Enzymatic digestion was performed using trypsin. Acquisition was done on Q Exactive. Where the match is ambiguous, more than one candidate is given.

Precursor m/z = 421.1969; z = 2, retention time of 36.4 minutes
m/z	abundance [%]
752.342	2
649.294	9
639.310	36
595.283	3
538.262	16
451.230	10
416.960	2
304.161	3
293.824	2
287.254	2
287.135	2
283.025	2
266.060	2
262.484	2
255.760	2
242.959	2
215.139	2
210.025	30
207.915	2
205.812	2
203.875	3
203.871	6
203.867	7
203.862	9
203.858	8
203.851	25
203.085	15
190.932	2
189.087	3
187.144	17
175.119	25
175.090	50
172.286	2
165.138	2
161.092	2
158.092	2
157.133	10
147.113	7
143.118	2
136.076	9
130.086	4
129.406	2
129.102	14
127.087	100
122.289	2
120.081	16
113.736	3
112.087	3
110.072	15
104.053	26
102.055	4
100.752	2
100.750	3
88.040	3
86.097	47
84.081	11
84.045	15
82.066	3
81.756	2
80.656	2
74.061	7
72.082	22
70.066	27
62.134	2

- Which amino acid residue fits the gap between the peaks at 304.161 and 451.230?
  Between the peaks lies a gap of 147.069, matching phenylalanine (F), for which the residue mass is 147.068.

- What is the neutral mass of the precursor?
  Mass (neutral) 840.379 Da, computed as (m/z − 1.00728) × 2.

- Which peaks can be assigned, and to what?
  175.12 is y1 +R | 304.16 is y2 +E | 451.23 is y3 +F | 538.26 is y4 +S | 639.31 is y5 +T | 203.09 is b2 +AM | 158.09 is y1-NH3 | 287.14 is y2-NH3 | 752.34 is y6-H2O | 175.09 is a2 | 74.06 is immonium T | 84.05 is immonium E-H2O | 102.06 is immonium E | 104.05 is immonium M | 112.09 is immonium R-NH3 | 120.08 is immonium F

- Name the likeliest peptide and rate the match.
  AMTSFER - 99%